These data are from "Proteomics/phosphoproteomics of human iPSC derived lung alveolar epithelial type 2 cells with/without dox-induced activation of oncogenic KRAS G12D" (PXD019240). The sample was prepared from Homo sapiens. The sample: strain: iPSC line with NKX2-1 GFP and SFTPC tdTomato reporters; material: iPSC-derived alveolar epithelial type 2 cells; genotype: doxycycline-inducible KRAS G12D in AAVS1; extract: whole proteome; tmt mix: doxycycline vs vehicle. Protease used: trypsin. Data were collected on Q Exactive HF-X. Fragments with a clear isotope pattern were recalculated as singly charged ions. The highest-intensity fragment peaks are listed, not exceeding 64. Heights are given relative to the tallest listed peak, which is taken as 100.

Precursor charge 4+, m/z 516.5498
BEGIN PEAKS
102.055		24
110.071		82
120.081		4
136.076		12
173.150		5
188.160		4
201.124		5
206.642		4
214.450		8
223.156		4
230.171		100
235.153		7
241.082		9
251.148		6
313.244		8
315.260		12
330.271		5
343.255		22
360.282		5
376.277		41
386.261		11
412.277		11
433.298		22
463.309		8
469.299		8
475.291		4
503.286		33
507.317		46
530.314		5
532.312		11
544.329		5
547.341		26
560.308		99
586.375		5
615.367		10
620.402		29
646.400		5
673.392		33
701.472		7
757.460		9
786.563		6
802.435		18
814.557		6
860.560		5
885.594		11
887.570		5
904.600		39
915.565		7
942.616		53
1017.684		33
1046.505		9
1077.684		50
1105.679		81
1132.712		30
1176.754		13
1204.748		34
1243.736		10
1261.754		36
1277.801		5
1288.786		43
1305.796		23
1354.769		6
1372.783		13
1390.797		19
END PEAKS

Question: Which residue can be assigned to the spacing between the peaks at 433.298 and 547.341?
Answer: Observed 114.043, residue mass 114.043, matched to asparagine (N).

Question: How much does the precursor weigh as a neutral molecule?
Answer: Applying (m/z − 1.00728) × 4 yields 2062.170 Da.

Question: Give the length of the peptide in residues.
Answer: It contains 12 residues.

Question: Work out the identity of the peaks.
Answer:
whole tag 230.171
b3 560.308
y1 376.277
y4 904.600
y7 1261.754
b4 673.392
b2 503.286
y5 1017.684
y6 1132.712
y3 547.341
imm E 102.055
b1 343.255
y2 433.298
y8 1390.797
b5 802.435
y8-H2O 1372.783
a1 315.260
a3 532.312
y7-H2O 1243.736
b7 1046.505
int DLK(+229.16) 586.375
y3-NH3 530.314
y4-NH3 887.570
a2 475.291

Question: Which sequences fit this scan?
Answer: (+229.16)-IC(+57.02)GLEEDLK(+229.16)NGK(+229.16)
P(correct): 0.99

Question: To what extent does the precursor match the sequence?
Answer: m/z calculated: 516.5498. Resulting error: 0.0 ppm.

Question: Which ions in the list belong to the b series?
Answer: b1, b2, b3, b4, b5 and b7.